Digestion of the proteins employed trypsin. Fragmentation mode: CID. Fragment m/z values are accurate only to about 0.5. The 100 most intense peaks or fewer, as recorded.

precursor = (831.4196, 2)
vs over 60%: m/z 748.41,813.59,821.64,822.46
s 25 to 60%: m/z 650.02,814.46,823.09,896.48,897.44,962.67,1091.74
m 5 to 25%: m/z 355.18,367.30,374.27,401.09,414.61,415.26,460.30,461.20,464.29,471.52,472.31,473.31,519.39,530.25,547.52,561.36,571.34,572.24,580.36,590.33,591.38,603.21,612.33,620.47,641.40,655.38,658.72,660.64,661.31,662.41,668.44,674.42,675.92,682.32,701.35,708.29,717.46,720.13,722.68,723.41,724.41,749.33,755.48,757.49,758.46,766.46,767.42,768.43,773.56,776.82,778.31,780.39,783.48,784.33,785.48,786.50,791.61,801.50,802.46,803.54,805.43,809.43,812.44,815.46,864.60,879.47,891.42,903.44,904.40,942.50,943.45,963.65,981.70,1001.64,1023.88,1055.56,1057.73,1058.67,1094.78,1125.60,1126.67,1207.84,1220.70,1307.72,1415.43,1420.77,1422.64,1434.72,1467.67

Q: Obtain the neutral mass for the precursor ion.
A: First m/z − 1.00728, then × 2: 1660.825 Da.

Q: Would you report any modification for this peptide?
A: Negative.

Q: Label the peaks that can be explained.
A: 519.39 y4, 590.33 y5, 661.31 y6, 748.41 y7, 962.67 y9, 1091.74 y10, 1220.70 y11, 1307.72 y12, 1420.77 y13, 355.18 b3, 571.34 b5, 801.50 b7, 1001.64 b9, 783.48 b7-H2O, 1126.67 b11-NH3, 822.46 precursor-H2O 2+, 749.33 y7 13C, 963.65 y9 13C

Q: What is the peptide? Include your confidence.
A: {"QLISEETISAANTER": "almost certain"}

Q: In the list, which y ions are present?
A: y4, y5, y6, y7, y9, y10, y11, y12 and y13.